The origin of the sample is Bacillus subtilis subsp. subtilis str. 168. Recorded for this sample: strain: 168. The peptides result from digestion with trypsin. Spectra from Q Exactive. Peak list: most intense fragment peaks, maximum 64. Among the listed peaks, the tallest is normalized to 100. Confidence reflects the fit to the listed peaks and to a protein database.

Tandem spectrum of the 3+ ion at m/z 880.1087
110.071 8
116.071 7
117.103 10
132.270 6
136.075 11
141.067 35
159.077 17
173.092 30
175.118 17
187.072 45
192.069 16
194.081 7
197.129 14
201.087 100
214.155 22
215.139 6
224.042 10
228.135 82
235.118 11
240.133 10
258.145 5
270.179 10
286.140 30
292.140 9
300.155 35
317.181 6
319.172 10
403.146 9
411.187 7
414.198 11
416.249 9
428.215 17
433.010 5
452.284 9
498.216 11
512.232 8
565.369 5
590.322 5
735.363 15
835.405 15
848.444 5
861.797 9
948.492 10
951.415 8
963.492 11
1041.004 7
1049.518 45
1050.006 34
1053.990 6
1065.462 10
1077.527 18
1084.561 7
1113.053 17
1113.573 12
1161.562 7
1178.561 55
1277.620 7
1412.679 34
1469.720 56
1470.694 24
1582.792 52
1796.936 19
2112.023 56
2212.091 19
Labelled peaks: -
Proposed sequence: no reliable match
Observed mass: 2637.304 Da